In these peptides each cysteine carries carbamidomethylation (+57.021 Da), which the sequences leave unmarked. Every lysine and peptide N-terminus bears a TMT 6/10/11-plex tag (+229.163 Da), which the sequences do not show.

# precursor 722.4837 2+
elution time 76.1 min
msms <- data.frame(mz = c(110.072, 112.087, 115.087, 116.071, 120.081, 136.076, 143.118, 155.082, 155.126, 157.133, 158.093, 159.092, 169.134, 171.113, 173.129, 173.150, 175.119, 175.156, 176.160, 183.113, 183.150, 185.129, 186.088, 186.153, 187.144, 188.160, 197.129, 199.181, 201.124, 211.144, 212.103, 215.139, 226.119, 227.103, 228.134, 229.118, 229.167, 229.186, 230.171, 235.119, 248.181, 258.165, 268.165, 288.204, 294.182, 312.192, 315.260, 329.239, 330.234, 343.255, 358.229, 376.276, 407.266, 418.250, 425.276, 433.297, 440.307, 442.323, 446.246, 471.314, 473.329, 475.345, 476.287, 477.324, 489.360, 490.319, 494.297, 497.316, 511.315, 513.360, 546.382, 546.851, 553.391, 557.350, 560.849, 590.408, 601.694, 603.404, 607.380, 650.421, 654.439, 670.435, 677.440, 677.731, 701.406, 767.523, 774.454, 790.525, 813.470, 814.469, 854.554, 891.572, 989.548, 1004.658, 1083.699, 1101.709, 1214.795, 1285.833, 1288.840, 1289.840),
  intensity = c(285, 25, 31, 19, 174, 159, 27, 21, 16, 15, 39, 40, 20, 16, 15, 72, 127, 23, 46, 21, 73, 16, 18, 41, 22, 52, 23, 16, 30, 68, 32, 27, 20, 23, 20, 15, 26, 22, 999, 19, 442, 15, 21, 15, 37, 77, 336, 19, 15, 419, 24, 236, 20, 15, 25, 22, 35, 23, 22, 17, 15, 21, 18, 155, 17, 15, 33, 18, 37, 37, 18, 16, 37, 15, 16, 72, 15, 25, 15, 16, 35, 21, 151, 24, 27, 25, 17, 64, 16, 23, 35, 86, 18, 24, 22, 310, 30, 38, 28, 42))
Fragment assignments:
376.276: y1
477.324: y2
590.408: y3
677.440: y4
790.525: y5
891.572: y6
1004.658: y7
1101.709: y8
343.255: b1
440.307: b2
553.391: b3
654.439: b4
767.523: b5
854.554: b6
1083.699: y8-18
315.260: a1
294.182: PLT-18 internal
312.192: PLT internal
425.276: PLTL internal
230.171: intact tag
Interpretation: LPLTLSITK - 99%
PTMs: only the fixed ones
Elemental formula: C62[13C]8H124N12[15N]2O17
Precursor mass error: +3.5 ppm
Explained intensity: 51%
Backbone bonds with an ion: 8 of 8
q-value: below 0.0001
Organism: Synechococcus elongatus
Precursor neutral mass: 1442.953 Da
Order not shown by the fragments: none

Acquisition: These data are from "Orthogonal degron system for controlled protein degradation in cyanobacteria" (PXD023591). Source species: Synechococcus elongatus PCC 7942 = FACHB-805. Conditions of this sample: strain: PCC 7942; method: TMT labelling, nanoLC-MS/MS Q Exactive HF-X, HCD DDA; mixed conditions: uninduced, 2 h induced, 4 h induced degron system (3 replicates each). Enzymatic digestion was performed using trypsin.